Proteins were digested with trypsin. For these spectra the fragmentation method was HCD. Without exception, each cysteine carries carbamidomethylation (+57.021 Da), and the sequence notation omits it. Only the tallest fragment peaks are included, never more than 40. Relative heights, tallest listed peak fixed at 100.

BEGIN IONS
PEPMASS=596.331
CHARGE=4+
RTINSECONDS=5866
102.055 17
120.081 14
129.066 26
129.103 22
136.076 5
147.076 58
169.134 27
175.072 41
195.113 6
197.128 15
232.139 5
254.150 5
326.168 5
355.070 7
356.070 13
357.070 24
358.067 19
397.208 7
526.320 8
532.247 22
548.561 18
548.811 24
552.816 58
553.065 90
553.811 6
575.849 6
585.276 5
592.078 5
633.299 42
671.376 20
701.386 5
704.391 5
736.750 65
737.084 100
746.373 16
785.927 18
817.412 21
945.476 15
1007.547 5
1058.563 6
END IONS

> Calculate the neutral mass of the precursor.
The m/z less the proton mass (1.00728), all multiplied by 4, is 2381.295 Da.

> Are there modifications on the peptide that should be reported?
No, none to report.

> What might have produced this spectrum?
SSPVEALKGLVDKLQALTGNEGR
Probability: 99%

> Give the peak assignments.
737.084 -> y21 3+ iso1, 553.065 -> y21 4+ iso1, 736.750 -> y21 3+, 147.076 -> a2, 552.816 -> y21 4+, 633.299 -> y6, 175.072 -> b2, 532.247 -> y5, 817.412 -> y8, 671.376 -> y19 3+, 785.927 -> y15 2+, 102.055 -> immonium E, 746.373 -> y7, 945.476 -> y9, 397.208 -> PVEA internal, 1058.563 -> y10, 704.391 -> y20 3+, 592.078 -> prec-NH3 4+, 232.139 -> y2, 326.168 -> PVE internal